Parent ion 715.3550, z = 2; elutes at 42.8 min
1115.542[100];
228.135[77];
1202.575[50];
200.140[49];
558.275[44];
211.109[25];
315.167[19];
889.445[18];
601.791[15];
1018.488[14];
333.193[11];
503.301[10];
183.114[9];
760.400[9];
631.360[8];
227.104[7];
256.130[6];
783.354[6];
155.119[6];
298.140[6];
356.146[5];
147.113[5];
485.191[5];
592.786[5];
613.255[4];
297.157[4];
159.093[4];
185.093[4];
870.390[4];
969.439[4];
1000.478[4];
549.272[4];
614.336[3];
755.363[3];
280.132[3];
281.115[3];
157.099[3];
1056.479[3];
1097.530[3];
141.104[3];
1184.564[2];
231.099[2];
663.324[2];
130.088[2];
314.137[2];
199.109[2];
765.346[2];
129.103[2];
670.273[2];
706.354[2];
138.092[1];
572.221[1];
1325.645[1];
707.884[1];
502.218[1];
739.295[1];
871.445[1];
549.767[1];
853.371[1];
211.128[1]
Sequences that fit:
* NLSPEEEQGLWK (confidence 0.99)
Monoisotopic mass: 1428.6885 Da
From protein: Protein FAM76B (FAM76B, Q5HYJ3)
Location: 191-202
Species: Homo sapiens
Neutral mass: 1428.695 Da
Residues whose order the peaks leave open: N1-L2, G9-L10
Annotation:
| m/z | ion |
|---|---|
| 129.103 | y1-H2O |
| 130.088 | y1-NH3 |
| 147.113 | y1 |
| 157.099 | SP-CO internal |
| 159.093 | W immonium |
| 185.093 | SP internal |
| 199.109 | PE-CO internal |
| 200.140 | a2 |
| 211.109 | b2-NH3 |
| 227.104 | PE internal |
| 228.135 | b2 |
| 297.157 | b3-H2O |
| 298.140 | b3-NH3 |
| 314.137 | SPE internal |
| 315.167 | b3 |
| 333.193 | y2 |
| 356.146 | PEE internal |
| 485.191 | PEEE internal |
| 503.301 | y4 |
| 549.272 | y9-H2O++ |
| 549.767 | y9-NH3++ |
| 558.275 | y9++ |
| 592.786 | y10-H2O++ |
| 601.791 | y10++ |
| 614.336 | y5-NH3 |
| 631.360 | y5 |
| 670.273 | PEEEQG internal |
| 706.354 | p-H2O++ |
| 760.400 | y6 |
| 889.445 | y7 |
| 1000.478 | y8-H2O |
| 1018.488 | y8 |
| 1115.542 | y9 |
| 1184.564 | y10-H2O |
| 1202.575 | y10 |

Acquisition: Material from Homo sapiens was analysed. How were the ions fragmented? By HCD.